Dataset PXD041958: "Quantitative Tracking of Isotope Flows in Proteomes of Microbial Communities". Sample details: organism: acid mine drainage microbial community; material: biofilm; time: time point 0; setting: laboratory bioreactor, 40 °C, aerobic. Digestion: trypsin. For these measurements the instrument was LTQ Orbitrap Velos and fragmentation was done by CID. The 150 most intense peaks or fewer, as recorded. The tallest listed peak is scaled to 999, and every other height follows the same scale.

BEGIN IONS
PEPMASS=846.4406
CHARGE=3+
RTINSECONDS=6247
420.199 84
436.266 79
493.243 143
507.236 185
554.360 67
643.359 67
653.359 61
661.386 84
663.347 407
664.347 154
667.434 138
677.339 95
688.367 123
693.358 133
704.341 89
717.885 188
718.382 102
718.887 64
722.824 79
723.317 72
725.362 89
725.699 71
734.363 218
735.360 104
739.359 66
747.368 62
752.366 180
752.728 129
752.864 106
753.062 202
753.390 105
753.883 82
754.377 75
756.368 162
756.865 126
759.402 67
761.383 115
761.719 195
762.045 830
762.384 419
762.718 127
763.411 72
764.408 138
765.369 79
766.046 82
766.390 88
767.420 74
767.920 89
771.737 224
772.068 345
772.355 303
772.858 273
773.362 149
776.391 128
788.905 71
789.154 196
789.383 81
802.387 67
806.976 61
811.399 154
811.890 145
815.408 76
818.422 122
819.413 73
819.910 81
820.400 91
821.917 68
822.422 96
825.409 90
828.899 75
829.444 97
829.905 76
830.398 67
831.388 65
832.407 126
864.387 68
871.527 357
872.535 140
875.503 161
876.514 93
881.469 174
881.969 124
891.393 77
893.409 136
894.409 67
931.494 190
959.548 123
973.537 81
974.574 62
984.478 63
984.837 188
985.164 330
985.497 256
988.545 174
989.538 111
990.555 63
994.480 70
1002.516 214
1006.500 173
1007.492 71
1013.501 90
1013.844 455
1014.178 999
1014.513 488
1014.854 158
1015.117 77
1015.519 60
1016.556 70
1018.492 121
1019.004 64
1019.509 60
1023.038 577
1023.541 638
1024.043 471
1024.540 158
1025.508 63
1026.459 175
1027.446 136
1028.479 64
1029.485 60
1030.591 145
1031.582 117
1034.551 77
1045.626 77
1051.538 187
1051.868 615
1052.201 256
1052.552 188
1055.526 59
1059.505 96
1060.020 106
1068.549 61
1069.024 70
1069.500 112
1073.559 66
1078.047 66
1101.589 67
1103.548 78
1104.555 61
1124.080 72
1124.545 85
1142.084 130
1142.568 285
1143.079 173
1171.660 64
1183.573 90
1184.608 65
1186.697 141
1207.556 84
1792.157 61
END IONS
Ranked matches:
1. [-17.0265]-QLGPNPWDLVEDRYPIGTIVSGK [90%]
Monoisotopic mass: 2536.2962 Da; Precursor error: +1.5 ppm; Explained intensity: 23%; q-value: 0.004; Precursor neutral mass: 2536.300 Da
Assigned peaks: y9²⁺ 436.266, b5 493.243, y12²⁺ 653.359, y7 661.386, y13²⁺ 717.885, y13²⁺ 13C 718.382, y13²⁺ 13C2 718.887, b13²⁺ 752.366, y20³⁺ 752.728, b13²⁺ 13C 752.864, y20³⁺ 13C 753.062, y20³⁺ 13C2 753.390, y14²⁺ 767.420, y14²⁺ 13C 767.920, y21³⁺ 771.737, y21³⁺ 13C 772.068, y9 871.527, y9 13C 872.535, y16²⁺ 881.469, y16²⁺ 13C 881.969, b8 891.393, y18²⁺ 1023.038, y18²⁺ 13C 1023.541, y18²⁺ 13C2 1024.043, y18²⁺ 13C3 1024.540, b10 1103.548, b10 13C 1104.555, b20²⁺ 1124.080